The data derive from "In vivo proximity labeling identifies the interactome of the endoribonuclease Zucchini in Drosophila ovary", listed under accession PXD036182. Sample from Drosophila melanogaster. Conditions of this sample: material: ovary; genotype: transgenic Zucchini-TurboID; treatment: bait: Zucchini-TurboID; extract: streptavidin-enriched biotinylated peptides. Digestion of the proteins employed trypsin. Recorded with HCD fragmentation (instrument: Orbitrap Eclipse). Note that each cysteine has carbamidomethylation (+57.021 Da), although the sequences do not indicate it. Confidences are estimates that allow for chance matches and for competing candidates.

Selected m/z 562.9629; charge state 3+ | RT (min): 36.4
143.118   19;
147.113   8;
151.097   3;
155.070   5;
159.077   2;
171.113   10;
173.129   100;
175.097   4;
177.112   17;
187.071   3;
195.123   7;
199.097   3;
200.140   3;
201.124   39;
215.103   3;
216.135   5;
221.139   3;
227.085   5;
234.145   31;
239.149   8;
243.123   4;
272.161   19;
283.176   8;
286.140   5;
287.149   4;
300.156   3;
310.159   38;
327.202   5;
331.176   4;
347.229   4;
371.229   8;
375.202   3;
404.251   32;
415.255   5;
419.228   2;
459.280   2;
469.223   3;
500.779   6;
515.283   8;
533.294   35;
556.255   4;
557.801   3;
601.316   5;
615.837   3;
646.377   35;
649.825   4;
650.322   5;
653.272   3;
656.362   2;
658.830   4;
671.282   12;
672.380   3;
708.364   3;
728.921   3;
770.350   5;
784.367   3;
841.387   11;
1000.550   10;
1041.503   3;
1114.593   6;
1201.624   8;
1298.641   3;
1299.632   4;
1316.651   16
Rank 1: SLAVDSNK(+226.08)LEGLSK (prob. 90%)
Modified residues: biotinylation on K8
Chemical formula: C72H123N19O25S
Precursor error: +0.6 ppm
Intensity explained: 74%
Cleavages seen: 12 of 13
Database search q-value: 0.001
Organism: Drosophila melanogaster
Precursor neutral mass: 1685.867 Da
Fragment ions: 143.118 = int AV-CO, 147.113 = y1, 159.077 = int EG-CO, 171.113 = int AV, 173.129 = a2, 187.071 = int EG, 201.124 = b2, 215.103 = int VD, 216.135 = y2-H2O, 234.145 = y2, 272.161 = b3, 286.140 = int AVD, 300.156 = int LEG, 347.229 = y3, 371.229 = b4, 404.251 = y4, 469.223 = int NK(+226.08), 500.779 = y7^2, 515.283 = y5-H2O, 533.294 = y5, 556.255 = int SNK(+226.08), 557.801 = y8^2, 601.316 = y9^2, 646.377 = y6, 649.825 = y10-H2O^2, 650.322 = y10-NH3^2, 658.830 = y10^2, 671.282 = int DSNK(+226.08), 708.364 = y11^2, 1000.550 = y7, 1041.503 = b8, 1114.593 = y8, 1201.624 = y9, 1298.641 = y10-H2O, 1299.632 = y10-NH3, 1316.651 = y10